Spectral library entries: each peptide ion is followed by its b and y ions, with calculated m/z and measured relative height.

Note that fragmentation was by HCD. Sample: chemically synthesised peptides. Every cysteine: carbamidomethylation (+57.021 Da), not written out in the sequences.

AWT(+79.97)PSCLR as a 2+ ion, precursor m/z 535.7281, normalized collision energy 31
175.119	80	y1
258.124	250	b2
288.203	20	y2
316.663	110	y5(2+)
439.138	90	b3
448.234	40	y3
500.210	20	y7(2+)
535.266	130	y4
632.318	999	y5
813.332	40	y6

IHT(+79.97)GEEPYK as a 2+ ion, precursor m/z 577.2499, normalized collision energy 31
147.113	180	y1
251.150	619	b2
310.176	70	y2
407.229	370	y3
422.665	20	b7(2+)
432.164	40	b3
520.708	999	y8(2+)
536.271	70	y4
618.228	70	b5
665.314	20	y5
722.336	230	y6
747.271	160	b6
844.324	20	b7
903.350	90	y7
1007.387	30	b8
1040.408	10	y8

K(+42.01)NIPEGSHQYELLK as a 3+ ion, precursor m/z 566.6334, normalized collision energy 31
147.113	90	y1
260.197	50	y2
285.156	350	b2
373.281	30	y3
398.240	150	b3
465.756	40	y7(2+)
502.324	10	y4
537.783	80	y9(2+)
602.304	50	y10(2+)
650.830	999	y11(2+)
663.310	30	b11(2+)
665.387	40	y5
707.372	160	y12(2+)
719.852	10	b12(2+)
764.394	20	y13(2+)
793.445	50	y6
930.504	30	y7
1017.536	10	y8
1074.558	70	y9
1203.600	40	y10
1300.653	70	y11

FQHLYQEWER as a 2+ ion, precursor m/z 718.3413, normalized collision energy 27
175.119	70	y1
276.134	130	b2
304.162	20	y2
413.193	350	b3
490.241	80	y3
526.277	130	b4
580.778	999	y8(2+)
619.283	60	y4
644.807	30	y9(2+)
689.341	50	b5
747.342	140	y5
817.399	20	b6
910.405	460	y6
946.442	20	b7
1023.489	310	y7
1160.548	290	y8
1261.564	10	b9

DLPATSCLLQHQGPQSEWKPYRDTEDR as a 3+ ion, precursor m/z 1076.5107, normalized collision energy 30
175.119	727	y1
229.118	182	b2
290.146	363	y2
326.171	182	b3
520.236	272	y4
526.244	272	y8(2+)
590.291	182	y9(2+)
683.331	363	y10(2+)
903.924	182	y14(2+)
932.435	545	y15(2+)
996.464	454	y16(2+)
1064.993	999	y17(2+)
1129.023	454	y18(2+)
1185.565	545	y19(2+)
1242.107	272	y20(2+)
1322.122	272	y21(2+)
1365.655	545	y10
1451.680	454	y24(2+)
1527.207	272	b26(2+)